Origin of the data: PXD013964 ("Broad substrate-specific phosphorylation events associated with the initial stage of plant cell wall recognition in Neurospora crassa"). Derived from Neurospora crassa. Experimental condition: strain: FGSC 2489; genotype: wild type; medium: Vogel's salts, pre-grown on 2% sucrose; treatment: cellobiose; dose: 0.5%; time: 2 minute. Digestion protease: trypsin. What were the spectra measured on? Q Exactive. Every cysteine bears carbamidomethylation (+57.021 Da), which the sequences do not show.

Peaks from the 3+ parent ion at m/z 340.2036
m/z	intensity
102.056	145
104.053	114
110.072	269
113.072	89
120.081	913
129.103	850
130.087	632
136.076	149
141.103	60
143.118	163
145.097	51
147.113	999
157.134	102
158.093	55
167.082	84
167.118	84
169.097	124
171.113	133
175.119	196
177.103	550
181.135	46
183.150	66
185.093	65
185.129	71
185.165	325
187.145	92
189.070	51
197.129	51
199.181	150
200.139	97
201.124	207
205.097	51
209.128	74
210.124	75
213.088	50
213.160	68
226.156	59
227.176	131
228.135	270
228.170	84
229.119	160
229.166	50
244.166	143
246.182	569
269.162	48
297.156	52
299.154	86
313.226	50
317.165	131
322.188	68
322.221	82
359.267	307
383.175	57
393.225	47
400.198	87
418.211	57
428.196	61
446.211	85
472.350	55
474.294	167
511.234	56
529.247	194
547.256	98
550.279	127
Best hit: KGMETLLVK
How sure: 0.99
PTMs: none; Monoisotopic mass: 1017.5893 Da; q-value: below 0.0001; Protein's organism: Neurospora crassa; Precursor neutral mass: 1017.589 Da; Order not shown by the fragments: K1-M3
Fragment matches:
102.056	145	immonium E
104.053	114	immonium M
110.072	269	?
113.072	89	?
120.081	913	?
129.103	850	y1-H2O
130.087	632	y1-NH3
136.076	149	?
141.103	60	?
143.118	163	?
145.097	51	?
147.113	999	y1
157.134	102	?
158.093	55	?
167.082	84	?
167.118	84	?
169.097	124	b2-NH3
171.113	133	?
175.119	196	?
177.103	550	?
181.135	46	?
183.150	66	?
185.093	65	?
185.129	71	?
185.165	325	?
187.145	92	?
189.070	51	?
197.129	51	?
199.181	150	?
200.139	97	?
201.124	207	?
205.097	51	?
209.128	74	?
210.124	75	?
213.088	50	?
213.160	68	?
226.156	59	?
227.176	131	?
228.135	270	?
228.170	84	y2-H2O
229.119	160	?
229.166	50	?
244.166	143	?
246.182	569	y2
269.162	48	?
297.156	52	?
299.154	86	b3-H2O
313.226	50	?
317.165	131	b3
322.188	68	?
322.221	82	?
359.267	307	y3
383.175	57	?
393.225	47	?
400.198	87	?
418.211	57	a4
428.196	61	b4-H2O
446.211	85	b4
472.350	55	y4
474.294	167	?
511.234	56	?
529.247	194	b5-H2O
547.256	98	b5
550.279	127	?